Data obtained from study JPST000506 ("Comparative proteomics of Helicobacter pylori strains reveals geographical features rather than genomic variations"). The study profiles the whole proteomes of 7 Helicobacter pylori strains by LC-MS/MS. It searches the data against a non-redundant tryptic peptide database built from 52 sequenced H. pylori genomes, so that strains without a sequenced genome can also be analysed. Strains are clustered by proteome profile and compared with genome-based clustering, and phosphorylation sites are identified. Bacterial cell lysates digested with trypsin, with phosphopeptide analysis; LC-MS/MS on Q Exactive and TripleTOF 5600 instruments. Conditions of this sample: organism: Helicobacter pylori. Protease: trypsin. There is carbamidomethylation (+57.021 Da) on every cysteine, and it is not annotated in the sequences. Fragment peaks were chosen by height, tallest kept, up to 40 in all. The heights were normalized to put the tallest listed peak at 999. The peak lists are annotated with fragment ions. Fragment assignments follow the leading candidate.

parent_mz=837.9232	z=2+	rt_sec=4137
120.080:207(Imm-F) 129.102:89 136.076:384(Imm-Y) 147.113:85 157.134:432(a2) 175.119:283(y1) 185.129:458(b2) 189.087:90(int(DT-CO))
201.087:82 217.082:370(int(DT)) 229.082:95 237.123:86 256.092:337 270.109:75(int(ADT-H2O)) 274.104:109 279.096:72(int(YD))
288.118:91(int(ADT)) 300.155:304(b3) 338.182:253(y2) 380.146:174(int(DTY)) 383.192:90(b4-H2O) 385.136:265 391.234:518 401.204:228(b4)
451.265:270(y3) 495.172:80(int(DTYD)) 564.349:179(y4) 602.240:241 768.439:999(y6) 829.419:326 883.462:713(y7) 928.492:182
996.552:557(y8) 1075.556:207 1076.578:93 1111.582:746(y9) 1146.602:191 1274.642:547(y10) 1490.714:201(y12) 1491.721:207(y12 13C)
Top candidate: IADTYDIDGFILYR
Est. probability: 0.99
Next best: none
Modifications: none; Chemical formula: C78H115N17O24; Theoretical neutral mass: 1673.8301 Da; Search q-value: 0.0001; Measured neutral mass: 1673.832 Da; Order taken from the database: I1-A2, G9-F10